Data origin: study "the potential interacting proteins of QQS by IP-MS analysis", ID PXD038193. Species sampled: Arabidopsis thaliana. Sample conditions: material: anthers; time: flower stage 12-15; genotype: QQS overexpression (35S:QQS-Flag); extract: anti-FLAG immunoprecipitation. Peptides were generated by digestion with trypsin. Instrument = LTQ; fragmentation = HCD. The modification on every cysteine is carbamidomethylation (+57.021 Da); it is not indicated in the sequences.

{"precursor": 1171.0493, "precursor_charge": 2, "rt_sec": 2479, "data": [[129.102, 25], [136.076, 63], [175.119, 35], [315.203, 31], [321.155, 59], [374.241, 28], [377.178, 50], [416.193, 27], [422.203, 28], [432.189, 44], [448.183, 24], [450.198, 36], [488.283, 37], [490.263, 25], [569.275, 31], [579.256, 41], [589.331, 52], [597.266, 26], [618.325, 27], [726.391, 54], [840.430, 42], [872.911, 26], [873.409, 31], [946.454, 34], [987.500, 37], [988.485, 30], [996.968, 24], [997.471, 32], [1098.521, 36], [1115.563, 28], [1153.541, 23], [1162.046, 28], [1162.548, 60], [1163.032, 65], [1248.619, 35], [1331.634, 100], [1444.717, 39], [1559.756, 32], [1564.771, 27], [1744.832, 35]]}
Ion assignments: 374.241 = y3, 488.283 = y4, 589.331 = y5, 726.391 = y6, 840.430 = y7, 987.500 = y8, 1115.563 = y9, 1331.634 = y11, 1444.717 = y12, 1559.756 = y13, 1744.832 = y15, 872.911 = y15++, 946.454 = y16++, 996.968 = y17++, 450.198 = b5, 597.266 = b6, 129.102 = y1-H2O, 1098.521 = y9-NH3, 432.189 = b5-H2O, 579.256 = b6-H2O, 422.203 = a5, 569.275 = a6, 1162.046 = parent-H2O++, 1162.548 = parent-NH3++, 448.183 = internal FGQD, 136.076 = immonium Y, 873.409 = y15++ isotope, 997.471 = y17++ isotope
Candidate peptides:
  GAGYTFGQDISEQFNHTNNLK (secure)
Mass error: +3.0 ppm | Share of listed intensity explained: 71% | Bond coverage: 13 of 20 | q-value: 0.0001